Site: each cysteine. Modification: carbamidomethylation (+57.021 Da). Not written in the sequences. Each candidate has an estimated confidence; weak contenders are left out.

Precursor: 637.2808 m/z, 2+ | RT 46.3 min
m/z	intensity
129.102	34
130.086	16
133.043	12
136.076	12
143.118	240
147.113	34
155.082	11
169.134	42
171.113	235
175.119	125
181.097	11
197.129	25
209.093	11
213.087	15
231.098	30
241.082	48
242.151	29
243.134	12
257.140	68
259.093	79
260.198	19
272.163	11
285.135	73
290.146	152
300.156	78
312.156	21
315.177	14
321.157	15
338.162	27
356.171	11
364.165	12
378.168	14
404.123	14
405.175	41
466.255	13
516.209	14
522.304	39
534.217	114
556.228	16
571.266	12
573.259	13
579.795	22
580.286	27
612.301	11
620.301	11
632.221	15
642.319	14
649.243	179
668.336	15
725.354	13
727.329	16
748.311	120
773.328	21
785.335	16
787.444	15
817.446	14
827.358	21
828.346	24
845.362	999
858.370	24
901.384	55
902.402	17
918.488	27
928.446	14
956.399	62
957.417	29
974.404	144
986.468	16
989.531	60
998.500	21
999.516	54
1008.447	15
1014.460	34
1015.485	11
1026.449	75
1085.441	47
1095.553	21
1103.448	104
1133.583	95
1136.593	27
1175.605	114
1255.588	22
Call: GLEEPVDEDDR - confident
Modified residues: none; Elemental formula: C51H80N14O24; Calculated monoisotopic mass: 1272.5470 Da; Error: +0.0 ppm; Share of listed intensity explained: 67%; Protein match: Phospholipase A2-like domain-containing protein (g.30743, A0A1B6FSI9); Precursor neutral mass: 1272.547 Da; Order not shown by the fragments: G1-L2
Ion assignments:
  175.119 y1
  290.146 y2
  405.175 y3
  534.217 y4
  649.243 y5
  748.311 y6
  845.362 y7
  974.404 y8
  1103.448 y9
  171.113 b2
  300.156 b3
  516.209 y4-H2O
  632.221 y5-NH3
  827.358 y7-H2O
  828.346 y7-NH3
  956.399 y8-H2O
  1085.441 y9-H2O
  143.118 a2
  272.163 a3
  169.134 int(PV-CO)
  197.129 int(PV)
  231.098 int(EE-CO)
  241.082 int(EE-H2O)
  243.134 int(LE)
  259.093 int(EE)
  312.156 int(PVD)
  556.228 int(PVDED)
Looks chimeric with: HFATGGSDQIIK (2+, m/z 637.33): y1 147.113, y2 260.198, b2 285.135, b3 356.171, b6 571.266, y8 817.446, b9 901.384, y9 918.488, y10 989.531, b10 1014.460, y11 1136.593

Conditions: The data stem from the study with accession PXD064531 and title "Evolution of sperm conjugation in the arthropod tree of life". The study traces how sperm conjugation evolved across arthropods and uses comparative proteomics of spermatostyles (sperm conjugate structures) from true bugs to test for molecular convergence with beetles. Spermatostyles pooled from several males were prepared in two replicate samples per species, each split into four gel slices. The sample: organism: Cuerna striata; material: spermatostyles (pooled from several males); extract: SDS-PAGE gel slice, in-gel tryptic digest; fraction: gel slice 2. Proteins were cut into peptides with trypsin. These spectra were measured on Orbitrap Fusion Lumos.